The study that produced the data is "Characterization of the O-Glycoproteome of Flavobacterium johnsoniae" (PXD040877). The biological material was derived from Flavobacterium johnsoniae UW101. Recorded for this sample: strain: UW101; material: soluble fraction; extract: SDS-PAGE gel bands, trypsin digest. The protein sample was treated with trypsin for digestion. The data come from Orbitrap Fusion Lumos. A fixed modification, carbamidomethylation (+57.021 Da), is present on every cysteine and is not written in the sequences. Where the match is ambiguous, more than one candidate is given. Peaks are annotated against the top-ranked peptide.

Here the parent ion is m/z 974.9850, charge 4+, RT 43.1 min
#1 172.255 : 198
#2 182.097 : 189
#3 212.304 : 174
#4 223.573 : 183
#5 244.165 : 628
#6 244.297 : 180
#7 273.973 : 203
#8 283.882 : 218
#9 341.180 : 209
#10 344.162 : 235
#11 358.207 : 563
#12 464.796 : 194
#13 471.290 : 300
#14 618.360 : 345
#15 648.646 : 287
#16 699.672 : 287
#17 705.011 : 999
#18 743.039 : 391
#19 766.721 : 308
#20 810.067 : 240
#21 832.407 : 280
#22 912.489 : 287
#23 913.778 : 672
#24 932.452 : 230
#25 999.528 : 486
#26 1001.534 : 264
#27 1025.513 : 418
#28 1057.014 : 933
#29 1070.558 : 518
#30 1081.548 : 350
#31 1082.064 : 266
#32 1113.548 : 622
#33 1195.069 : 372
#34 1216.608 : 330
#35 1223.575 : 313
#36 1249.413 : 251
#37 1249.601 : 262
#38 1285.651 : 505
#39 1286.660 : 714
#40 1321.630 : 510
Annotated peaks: 705.01 b21+++, 1057.01 b21++, 1286.66 y12 isotope, 244.17 y2, 1113.55 b22++, 358.21 y3, 1070.56 y9, 1285.65 y12, 999.53 y8, 618.36 y5, 471.29 y4, 912.49 y7, 344.16 b3, 341.18 y3-NH3
Interpretation: M[Oxidation]PVNPSVHQPM[Oxidation]GLLHGGASVALAESVGSAASFFFINPK
Certainty: 0.90
Calculated mass: 3895.9390 Da
Mass error: -7.2 ppm
Bond coverage: 11 of 37
Source protein: Thioesterase superfamily protein (Fjoh_4719, A5FAP6)
Location: 40-77
Observed mass: 3895.911 Da